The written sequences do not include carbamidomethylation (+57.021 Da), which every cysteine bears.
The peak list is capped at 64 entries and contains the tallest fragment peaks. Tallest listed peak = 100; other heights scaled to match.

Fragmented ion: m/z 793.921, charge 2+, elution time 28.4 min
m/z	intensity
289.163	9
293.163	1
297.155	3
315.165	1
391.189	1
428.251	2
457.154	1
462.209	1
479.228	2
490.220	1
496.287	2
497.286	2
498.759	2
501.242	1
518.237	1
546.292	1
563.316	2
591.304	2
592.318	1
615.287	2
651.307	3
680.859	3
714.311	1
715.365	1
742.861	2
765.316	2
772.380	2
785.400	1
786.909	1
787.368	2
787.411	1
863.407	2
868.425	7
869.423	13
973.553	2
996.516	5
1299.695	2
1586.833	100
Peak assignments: 289.163 y2, 501.242 y4, 615.287 y5, 868.425 y8, 996.516 y9, 498.759 y9++, 315.165 b3, 428.251 b4, 591.304 b5, 592.318 b11++, 297.155 b3-H2O, 563.316 a5, 785.400 precursor-NH3++, 1586.833 precursor
Peptide: INSLYKPGVNPDNR
Probability: 0.99
PTMs: none
Share of listed intensity explained: 74%
Cleavages seen: 8 of 13
Taxon: Flavobacterium johnsoniae
Neutral mass: 1585.827 Da
Stretches of unproven order: I1-S3, P7-V9, N13-R14

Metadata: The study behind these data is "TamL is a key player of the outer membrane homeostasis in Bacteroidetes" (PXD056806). Species: Flavobacterium johnsoniae. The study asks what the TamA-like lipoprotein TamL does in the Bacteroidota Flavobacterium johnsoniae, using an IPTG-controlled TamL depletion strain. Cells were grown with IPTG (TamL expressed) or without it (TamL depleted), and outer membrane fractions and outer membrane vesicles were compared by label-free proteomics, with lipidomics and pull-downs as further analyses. Conditions of this sample: medium: CYE medium. The sample was digested using trypsin. The peptides were measured on timsTOF Pro.